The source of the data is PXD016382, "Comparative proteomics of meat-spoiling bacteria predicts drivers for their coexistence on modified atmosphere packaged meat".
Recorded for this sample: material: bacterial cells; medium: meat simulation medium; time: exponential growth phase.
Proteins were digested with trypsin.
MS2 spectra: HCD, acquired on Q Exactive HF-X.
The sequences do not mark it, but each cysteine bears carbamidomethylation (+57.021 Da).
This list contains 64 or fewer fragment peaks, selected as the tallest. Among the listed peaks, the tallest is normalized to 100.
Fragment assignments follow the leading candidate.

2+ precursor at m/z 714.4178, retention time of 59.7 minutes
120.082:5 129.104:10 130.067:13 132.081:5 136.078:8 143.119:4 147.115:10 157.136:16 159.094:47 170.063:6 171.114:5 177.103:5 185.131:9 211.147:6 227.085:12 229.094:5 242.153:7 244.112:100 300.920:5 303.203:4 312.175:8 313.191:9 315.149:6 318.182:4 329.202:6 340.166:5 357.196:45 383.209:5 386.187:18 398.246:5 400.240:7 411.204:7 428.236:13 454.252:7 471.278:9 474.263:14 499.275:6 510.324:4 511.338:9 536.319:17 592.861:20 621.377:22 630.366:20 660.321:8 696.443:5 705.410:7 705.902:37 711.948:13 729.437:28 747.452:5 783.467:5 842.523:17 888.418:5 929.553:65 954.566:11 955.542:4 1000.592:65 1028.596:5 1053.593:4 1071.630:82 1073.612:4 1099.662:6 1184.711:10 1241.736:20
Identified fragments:
y1 +K	147.115
y4 +PTE	474.263
y5 +R	630.366
y6 +V	729.437
y7 +L	842.523
y8 +S	929.553
y9 +A	1000.592
y10 +A	1071.630
y10++	536.319
y11 +I	1184.711
y11++	592.861
y12 +G	1241.736
y12++	621.377
b2 +WG	244.112
b3 +I	357.196
b4 +A	428.236
b5 +A	499.275
b9	954.566
y1-H2O	129.104
a3	329.202
a4	400.240
a5	471.278
p-H2O++	705.410
p-NH3++	705.902
int(GI-CO)	143.119
int(IA-CO)	157.136
int(GI)	171.114
int(IA)	185.131
int(GIA)	242.153
int(GIAA)	313.191
imm W	159.094
Top hit: WGIAASLVRPTEK (firm)
Modifications: none
Formula: C65H106N18O18
Monoisotopic mass: 1426.7932 Da
Precursor error: +19.5 ppm
Cleavages seen: 10 of 12
Precursor neutral mass: 1426.821 Da
Specificity: one end was not made by the enzyme
Residues whose order the peaks leave open: P10-E12